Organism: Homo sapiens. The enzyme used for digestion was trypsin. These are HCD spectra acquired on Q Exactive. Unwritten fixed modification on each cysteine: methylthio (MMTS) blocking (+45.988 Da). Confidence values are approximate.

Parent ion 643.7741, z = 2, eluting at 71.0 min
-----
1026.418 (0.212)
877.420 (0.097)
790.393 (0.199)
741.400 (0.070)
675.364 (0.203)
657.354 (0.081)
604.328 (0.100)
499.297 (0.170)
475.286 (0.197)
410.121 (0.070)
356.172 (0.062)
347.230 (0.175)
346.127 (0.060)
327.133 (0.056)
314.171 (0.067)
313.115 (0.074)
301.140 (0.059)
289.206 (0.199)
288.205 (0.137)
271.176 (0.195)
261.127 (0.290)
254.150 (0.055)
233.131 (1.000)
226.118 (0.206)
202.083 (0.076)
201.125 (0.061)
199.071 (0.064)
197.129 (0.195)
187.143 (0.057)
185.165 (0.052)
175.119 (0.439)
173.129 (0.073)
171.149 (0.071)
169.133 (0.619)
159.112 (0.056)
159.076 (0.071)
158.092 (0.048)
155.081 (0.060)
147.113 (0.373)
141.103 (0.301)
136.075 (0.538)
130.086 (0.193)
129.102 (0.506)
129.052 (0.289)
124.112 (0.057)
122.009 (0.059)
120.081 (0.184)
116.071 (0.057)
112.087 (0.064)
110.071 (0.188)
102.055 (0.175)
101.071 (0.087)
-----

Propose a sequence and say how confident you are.
* M(+15.99)LCSN(+0.98)AEGASLK, 99%

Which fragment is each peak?
y1 147.113; y3 347.230; y5 475.286; y6 604.328; y7 675.364; y8 790.393; y9 877.420; y10 1026.418; b2 261.127; b3 410.121; y1-H2O 129.102; y1-NH3 130.086; y7-H2O 657.354; b2-CH4SO 197.129; b3-CH4SO 346.127; a2 233.131; imm(E) 102.055

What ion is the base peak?
m/z 233.131 corresponds to a2, i.e. the first 2 residues (ML), charge 1+, minus CO.

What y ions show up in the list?
y1, y3, y5, y6, y7, y8, y9 and y10.

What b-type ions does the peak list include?
b2 and b3.

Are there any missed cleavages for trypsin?
It has none.